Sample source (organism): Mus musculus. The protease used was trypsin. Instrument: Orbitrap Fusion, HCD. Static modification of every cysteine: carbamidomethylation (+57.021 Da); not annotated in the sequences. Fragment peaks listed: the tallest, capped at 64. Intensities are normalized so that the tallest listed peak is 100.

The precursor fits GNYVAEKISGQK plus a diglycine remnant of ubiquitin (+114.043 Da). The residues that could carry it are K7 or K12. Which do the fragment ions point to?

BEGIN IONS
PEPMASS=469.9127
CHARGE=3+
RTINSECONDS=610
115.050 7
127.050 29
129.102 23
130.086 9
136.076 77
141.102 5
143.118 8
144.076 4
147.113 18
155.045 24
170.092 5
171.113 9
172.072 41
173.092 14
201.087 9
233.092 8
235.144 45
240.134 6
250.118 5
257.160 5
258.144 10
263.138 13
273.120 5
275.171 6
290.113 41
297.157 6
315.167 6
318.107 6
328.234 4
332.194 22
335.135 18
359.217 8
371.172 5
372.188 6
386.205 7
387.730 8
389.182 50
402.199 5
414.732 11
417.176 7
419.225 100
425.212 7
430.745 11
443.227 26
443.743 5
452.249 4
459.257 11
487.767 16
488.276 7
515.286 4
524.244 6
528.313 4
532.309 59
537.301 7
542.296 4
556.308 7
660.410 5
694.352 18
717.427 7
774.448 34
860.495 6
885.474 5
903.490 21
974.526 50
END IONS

There is a fit between y3 at 332.194, y4 at 419.225 and y5 at 532.309 and K7, and none between y3 at 332.194, y4 at 419.225 and y5 at 532.309 and K12. Site = K7; peptide = GNYVAEK(gg)ISGQK.

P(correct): 99%
Fragment assignments: y1-H2O at 129.102, y1-NH3 at 130.086, Y immonium at 136.076, int VA-CO at 143.118, a2 at 144.076, y1 at 147.113, b2-NH3 at 155.045, int VA at 171.113, b2 at 172.072, int AE-CO at 173.092, int AE at 201.087, int YV-CO at 235.144, y2-H2O at 257.160, y2-NH3 at 258.144, int YV at 263.138, int SGQ at 273.120, y2 at 275.171, y3-NH3 at 315.167, b3-NH3 at 318.107, y3 at 332.194, b3 at 335.135, int EK(gg) at 372.188, int ISGQ at 386.205, y6^2 at 387.730, y4-NH3 at 402.199, b4-NH3 at 417.176, y4 at 419.225, int AEK(gg)-H2O at 425.212, int AEK(gg) at 443.227, y7^2 at 452.249, y8^2 at 487.767, y5-NH3 at 515.286, y5 at 532.309, y9^2 at 537.301, int VAEK(gg) at 542.296, int AEK(gg)I at 556.308, y6 at 774.448, y7-H2O at 885.474, y7 at 903.490, y8 at 974.526